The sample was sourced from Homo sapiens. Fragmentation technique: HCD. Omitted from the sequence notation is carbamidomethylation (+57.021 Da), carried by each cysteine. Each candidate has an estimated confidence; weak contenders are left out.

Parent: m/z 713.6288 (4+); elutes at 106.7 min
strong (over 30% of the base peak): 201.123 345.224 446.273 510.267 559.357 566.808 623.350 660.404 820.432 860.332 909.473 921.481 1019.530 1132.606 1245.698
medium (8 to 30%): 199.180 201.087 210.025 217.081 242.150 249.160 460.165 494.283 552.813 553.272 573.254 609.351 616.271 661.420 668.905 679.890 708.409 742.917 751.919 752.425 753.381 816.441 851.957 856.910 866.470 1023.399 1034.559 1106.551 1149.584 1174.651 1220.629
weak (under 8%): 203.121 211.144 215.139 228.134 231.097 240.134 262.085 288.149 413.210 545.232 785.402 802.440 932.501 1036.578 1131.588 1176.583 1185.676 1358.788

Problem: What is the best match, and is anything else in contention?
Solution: {"SLHRPALEDLLLGSEAN(deam)LTCTLTGLR": 0.99}

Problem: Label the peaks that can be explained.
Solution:
b10++: 566.808
b11++: 623.350
y7: 820.432
y8: 921.481
b9++: 510.267
b17++: 909.473
y6: 660.404
y4: 446.273
b9: 1019.530
b10: 1132.606
y3: 345.224
b2: 201.123
y5: 559.357
b11: 1245.698
y10: 1149.584
b12++: 679.890
b13++: 708.409
b15++: 816.441
internal EA: 201.087
y9: 1034.559
b4: 494.283
b14-H2O++: 742.917
b16++: 851.957
b14++ M+1: 752.425
b14++: 751.919
internal SE: 217.081
y11: 1220.629
internal LT: 215.139
internal TC: 262.085
y10-H2O: 1131.588
b12: 1358.788